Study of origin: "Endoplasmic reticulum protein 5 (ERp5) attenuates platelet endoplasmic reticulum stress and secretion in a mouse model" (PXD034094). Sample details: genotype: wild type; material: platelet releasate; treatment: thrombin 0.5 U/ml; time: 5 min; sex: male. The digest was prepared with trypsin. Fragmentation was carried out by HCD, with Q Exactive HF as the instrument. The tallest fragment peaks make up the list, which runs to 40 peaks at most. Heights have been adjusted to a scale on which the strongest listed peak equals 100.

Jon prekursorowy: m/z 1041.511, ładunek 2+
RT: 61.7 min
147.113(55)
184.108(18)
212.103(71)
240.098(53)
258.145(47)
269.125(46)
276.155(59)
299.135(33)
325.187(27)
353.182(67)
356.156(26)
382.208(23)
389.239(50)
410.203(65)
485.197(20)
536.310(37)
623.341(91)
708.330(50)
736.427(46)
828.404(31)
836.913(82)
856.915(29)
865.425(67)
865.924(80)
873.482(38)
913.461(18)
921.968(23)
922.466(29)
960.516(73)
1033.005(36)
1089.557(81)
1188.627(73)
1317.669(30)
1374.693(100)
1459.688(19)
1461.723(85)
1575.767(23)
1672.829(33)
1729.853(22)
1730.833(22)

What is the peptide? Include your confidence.
(-17.03)-QQLGPNSGEVESHLSFLEK [99%]

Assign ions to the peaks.
y1 (147.113), a2 (212.103), b2 (240.098), y2-H2O (258.145), int(GPN) (269.125), y2 (276.155), int(PNS) (299.135), a3 (325.187), b3 (353.182), int(GPNS) (356.156), a4 (382.208), y3 (389.239), b4 (410.203), int(PNSGE) (485.197), y4 (536.310), y5 (623.341), b7 (708.330), y6 (736.427), y15-NH3++ (828.404), y15++ (836.913), y16-NH3++ (856.915), y16++ (865.425), y16++ isotope (865.924), y7 (873.482), y17-NH3++ (913.461), y17++ (921.968), y17++ isotope (922.466), y8 (960.516), p-NH3++ (1033.005), y9 (1089.557), y10 (1188.627), y11 (1317.669), y12 (1374.693), b14 (1459.688), y13 (1461.723), y14 (1575.767), y15 (1672.829), y16 (1729.853)

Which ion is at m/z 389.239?
The m/z 389.239 peak is y3, meaning the last 3 residues (LEK), charge 1+.

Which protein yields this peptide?
Apolipoprotein A-IV (Apoa4, P06728), residues 327 to 345.

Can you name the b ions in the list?
b2, b3, b4, b7 and b14.

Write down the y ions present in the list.
y1, y2, y3, y4, y5, y6, y7, y8, y9, y10, y11, y12, y13, y14, y15, y16 and y17.